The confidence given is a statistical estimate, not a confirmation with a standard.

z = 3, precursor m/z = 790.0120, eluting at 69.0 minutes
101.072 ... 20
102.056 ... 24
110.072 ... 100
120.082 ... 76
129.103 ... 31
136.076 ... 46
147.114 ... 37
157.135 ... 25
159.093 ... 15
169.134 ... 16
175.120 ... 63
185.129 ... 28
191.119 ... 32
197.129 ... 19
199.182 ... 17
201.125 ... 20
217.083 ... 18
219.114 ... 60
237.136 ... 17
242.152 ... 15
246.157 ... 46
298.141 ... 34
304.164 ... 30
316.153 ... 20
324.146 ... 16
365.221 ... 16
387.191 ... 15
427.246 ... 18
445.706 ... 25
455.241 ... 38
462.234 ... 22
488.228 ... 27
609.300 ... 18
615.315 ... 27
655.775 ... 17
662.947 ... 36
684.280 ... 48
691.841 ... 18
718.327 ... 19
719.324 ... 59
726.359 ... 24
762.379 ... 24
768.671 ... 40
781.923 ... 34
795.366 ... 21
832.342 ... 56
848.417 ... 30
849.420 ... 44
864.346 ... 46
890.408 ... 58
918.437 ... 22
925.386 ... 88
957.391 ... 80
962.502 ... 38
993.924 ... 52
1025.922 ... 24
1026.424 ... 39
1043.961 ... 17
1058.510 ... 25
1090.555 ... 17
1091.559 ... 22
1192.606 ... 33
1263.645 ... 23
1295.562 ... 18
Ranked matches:
1. AFVHWYVGEGM(ox)EEGEFSEAR with a sodium ion in place of a proton (+21.982 Da) (unlocalised) (prob. 35%)
Peak labels:
101.072 ... 20 <?>
102.056 ... 24 <imm(E)>
110.072 ... 100 <imm(H)>
120.082 ... 76 <imm(F)>
129.103 ... 31 <?>
136.076 ... 46 <imm(Y)>
147.114 ... 37 <?>
157.135 ... 25 <?>
159.093 ... 15 <imm(W)>
169.134 ... 16 <?>
175.120 ... 63 <y1>
185.129 ... 28 <?>
191.119 ... 32 <a2>
197.129 ... 19 <?>
199.182 ... 17 <?>
201.125 ... 20 <?>
217.083 ... 18 <?>
219.114 ... 60 <b2>
237.136 ... 17 <?>
242.152 ... 15 <?>
246.157 ... 46 <y2>
298.141 ... 34 <?>
304.164 ... 30 <?>
316.153 ... 20 <?>
324.146 ... 16 <?>
365.221 ... 16 <?>
387.191 ... 15 <?>
427.246 ... 18 <a4>
445.706 ... 25 <?>
455.241 ... 38 <b4>
462.234 ... 22 <y4>
488.228 ... 27 <?>
609.300 ... 18 <y5>
615.315 ... 27 <?>
655.775 ... 17 <?>
662.947 ... 36 <?>
684.280 ... 48 <y17^3>
691.841 ... 18 <?>
718.327 ... 19 <?>
719.324 ... 59 <?>
726.359 ... 24 <?>
762.379 ... 24 <?>
768.671 ... 40 <precursor-64^3>
781.923 ... 34 <?>
795.366 ... 21 <y7>
832.342 ... 56 <?>
848.417 ... 30 <?>
849.420 ... 44 <?>
864.346 ... 46 <y15^2>
890.408 ... 58 <?>
918.437 ... 22 <?>
925.386 ... 88 <y16-64^2>
957.391 ... 80 <y16^2>
962.502 ... 38 <?>
993.924 ... 52 <y17-64^2>
1025.922 ... 24 <y17^2>
1026.424 ... 39 <y17^2 M+1>
1043.961 ... 17 <?>
1058.510 ... 25 <?>
1090.555 ... 17 <?>
1091.559 ... 22 <?>
1192.606 ... 33 <?>
1263.645 ... 23 <?>
1295.562 ... 18 <?>

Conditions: Species sampled: Homo sapiens. Recorded for this sample: strain: U-2 OS; material: cells. Enzyme: trypsin. The measurements used Q Exactive HF as the mass spectrometer and HCD for fragmentation.